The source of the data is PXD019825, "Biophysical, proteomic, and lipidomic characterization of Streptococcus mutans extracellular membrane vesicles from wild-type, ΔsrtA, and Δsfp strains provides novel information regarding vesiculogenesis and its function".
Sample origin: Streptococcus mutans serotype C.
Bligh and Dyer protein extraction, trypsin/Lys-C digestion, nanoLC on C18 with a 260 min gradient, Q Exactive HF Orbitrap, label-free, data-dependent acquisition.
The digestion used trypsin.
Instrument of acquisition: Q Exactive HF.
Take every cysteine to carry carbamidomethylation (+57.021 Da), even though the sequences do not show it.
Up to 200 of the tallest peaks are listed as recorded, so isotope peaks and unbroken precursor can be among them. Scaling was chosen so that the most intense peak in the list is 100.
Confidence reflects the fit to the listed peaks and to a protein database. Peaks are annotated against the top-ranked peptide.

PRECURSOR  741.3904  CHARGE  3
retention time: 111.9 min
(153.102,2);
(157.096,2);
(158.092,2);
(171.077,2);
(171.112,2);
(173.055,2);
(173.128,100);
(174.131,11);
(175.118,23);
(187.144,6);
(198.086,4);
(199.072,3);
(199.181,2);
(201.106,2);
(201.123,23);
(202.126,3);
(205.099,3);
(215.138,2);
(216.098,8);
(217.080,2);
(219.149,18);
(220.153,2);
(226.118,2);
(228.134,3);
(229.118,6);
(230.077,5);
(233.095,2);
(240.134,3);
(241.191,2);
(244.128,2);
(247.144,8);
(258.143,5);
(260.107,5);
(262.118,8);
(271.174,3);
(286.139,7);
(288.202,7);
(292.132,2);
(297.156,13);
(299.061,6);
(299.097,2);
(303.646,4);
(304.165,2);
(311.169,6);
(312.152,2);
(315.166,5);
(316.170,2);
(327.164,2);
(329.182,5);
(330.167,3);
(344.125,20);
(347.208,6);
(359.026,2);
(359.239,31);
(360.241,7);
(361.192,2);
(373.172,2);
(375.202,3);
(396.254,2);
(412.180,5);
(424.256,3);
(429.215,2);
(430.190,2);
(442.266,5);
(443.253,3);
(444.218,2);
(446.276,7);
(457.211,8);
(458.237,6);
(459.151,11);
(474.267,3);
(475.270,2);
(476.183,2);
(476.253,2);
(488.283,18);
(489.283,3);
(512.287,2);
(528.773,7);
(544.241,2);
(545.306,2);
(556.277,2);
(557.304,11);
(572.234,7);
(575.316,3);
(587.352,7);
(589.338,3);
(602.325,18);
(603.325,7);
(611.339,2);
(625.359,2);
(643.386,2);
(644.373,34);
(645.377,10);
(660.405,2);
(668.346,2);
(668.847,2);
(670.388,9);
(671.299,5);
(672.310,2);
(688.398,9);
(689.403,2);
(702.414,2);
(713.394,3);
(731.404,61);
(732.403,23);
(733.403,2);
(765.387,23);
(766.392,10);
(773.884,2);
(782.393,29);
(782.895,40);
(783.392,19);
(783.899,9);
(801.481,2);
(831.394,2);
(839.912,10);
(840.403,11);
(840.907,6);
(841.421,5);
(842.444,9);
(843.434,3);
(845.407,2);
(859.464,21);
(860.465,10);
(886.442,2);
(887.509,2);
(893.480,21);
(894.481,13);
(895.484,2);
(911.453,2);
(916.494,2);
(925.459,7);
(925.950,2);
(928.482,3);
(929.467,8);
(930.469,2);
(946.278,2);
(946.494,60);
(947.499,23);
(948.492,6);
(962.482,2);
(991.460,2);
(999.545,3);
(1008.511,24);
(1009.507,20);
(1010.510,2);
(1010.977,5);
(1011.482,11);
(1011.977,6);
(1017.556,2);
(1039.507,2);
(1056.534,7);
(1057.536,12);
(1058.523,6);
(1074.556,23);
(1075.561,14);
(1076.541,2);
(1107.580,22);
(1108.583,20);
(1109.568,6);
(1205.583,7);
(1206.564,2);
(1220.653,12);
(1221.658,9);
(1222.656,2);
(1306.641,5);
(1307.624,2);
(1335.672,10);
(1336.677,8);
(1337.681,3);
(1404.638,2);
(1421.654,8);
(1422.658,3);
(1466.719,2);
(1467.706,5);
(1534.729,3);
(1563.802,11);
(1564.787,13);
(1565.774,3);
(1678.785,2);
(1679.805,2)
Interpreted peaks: int GV = 157.096 | y1-NH3 = 158.092 | int GL = 171.112 | y1 = 175.118 | int LT-CO = 187.144 | int QS-H2O = 198.086 | int DT-H2O = 199.072 | int LD-CO = 201.123 | int LD-CO isotope = 202.126 | int TM-CO = 205.099 | int LT = 215.138 | int QS = 216.098 | int DT = 217.080 | a2 = 219.149 | a2 isotope = 220.153 | int SGV-H2O = 226.118 | int GGL = 228.134 | int LD = 229.118 | int TM = 233.095 | int SGV = 244.128 | b2 = 247.144 | int MQ = 260.107 | int FGG = 262.118 | y2-NH3 = 271.174 | int GVE = 286.139 | y2 = 288.202 | b3 = 304.165 | int LDT-H2O = 312.152 | int GGLT = 329.182 | int LDT = 330.167 | y3 = 359.239 | y3 isotope = 360.241 | b4 = 361.192 | int SGVE = 373.172 | int FGGL = 375.202 | a5 = 446.276 | b5 = 474.267 | b5 isotope = 475.270 | int DTMQ = 476.183 | y4 = 488.283 | y4 isotope = 489.283 | y10-H2O^2 = 528.773 | b6-H2O = 557.304 | b6 = 575.316 | y5 = 587.352 | y6 = 644.373 | y6 isotope = 645.377 | a7 = 660.405 | b7-H2O = 670.388 | b7 = 688.398 | b7 isotope = 689.403 | y7-H2O = 713.394 | y7 = 731.404 | y7 isotope = 732.403 | y7 2nd isotope = 733.403 | b8 = 801.481 | y8-NH3 = 842.444 | y8 = 859.464 | y8 isotope = 860.465 | b9 = 916.494 | y9-H2O = 928.482 | y9-NH3 = 929.467 | y9-NH3 isotope = 930.469 | y9 = 946.494 | y9 isotope = 947.499 | b10-H2O = 999.545 | b10 = 1017.556 | y10-H2O = 1056.534 | y10-NH3 = 1057.536 | y10 = 1074.556 | y10 isotope = 1075.561 | y11 = 1205.583 | y12 = 1306.641 | y13-NH3 = 1404.638 | y13 = 1421.654 | y13 isotope = 1422.658 | y14 = 1534.729
Top candidate: VFGGLTLLDTMQSQSGVEAIR
Confidence: 0.99
Modifications: none | Elemental formula: C96H160N26O32S | Calculated monoisotopic mass: 2221.1413 Da | Error: +3.6 ppm | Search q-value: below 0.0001 | From protein: Ribonucleoside-diphosphate reductase subunit beta (nrdF, A0AAX1K4Q9) | Position in protein: 58-78 | Taxon: Streptococcus mutans | Neutral mass: 2221.149 Da | Order not shown by the fragments: V1-F2